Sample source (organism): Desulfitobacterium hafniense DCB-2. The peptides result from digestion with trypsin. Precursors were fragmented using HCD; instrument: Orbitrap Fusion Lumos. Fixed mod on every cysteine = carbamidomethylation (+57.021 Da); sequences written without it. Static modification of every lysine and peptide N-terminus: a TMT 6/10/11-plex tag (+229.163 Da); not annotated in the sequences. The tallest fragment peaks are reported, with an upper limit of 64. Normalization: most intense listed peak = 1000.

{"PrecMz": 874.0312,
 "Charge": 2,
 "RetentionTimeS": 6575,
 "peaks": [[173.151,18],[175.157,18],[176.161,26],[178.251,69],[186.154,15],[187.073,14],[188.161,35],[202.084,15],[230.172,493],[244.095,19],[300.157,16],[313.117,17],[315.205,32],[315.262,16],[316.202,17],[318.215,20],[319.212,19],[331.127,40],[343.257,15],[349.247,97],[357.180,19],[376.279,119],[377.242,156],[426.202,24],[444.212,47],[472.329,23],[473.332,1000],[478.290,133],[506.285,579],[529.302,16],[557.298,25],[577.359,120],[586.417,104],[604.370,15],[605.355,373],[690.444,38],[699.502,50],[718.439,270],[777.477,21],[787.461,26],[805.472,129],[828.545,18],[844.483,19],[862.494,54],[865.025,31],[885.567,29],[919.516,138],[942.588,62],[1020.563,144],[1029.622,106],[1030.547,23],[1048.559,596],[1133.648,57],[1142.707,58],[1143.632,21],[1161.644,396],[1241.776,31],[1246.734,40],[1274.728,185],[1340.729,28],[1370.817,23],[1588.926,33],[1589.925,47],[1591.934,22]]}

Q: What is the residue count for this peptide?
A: 12 amino acid residues.

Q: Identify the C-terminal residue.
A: Lysine, K.

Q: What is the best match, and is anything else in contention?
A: FEVLSGGELLPK
How sure: high, 99%

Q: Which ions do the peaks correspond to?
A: 187.073 is int(GE) | 202.084 is int(SGG) | 230.172 is cleaved tag | 244.095 is int(GGE) | 300.157 is int(GEL) | 331.127 is int(SGGE) | 349.247 is a1 | 357.180 is int(GGEL) | 376.279 is y1 | 377.242 is b1 | 473.332 is y2 | 478.290 is a2 | 506.285 is b2 | 577.359 is a3 | 586.417 is y3 | 605.355 is b3 | 690.444 is a4 | 699.502 is y4 | 718.439 is b4 | 777.477 is a5 | 787.461 is b5-H2O | 805.472 is b5 | 828.545 is y5 | 844.483 is b6-H2O | 862.494 is b6 | 865.025 is p-H2O 2+ | 885.567 is y6 | 919.516 is b7 | 942.588 is y7 | 1020.563 is a8 | 1029.622 is y8 | 1030.547 is b8-H2O | 1048.559 is b8 | 1133.648 is a9 | 1142.707 is y9 | 1143.632 is b9-H2O | 1161.644 is b9 | 1241.776 is y10 | 1246.734 is a10 | 1274.728 is b10 | 1370.817 is y11

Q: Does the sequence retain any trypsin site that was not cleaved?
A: Missed sites: 0.

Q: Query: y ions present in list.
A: y1, y2, y3, y4, y5, y6, y7, y8, y9, y10 and y11.

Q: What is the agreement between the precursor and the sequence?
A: Calc. m/z 874.0239, error +8.3 ppm.

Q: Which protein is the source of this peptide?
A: FHA domain containing protein (Dhaf_3848, B8FS76), residues 47 to 58.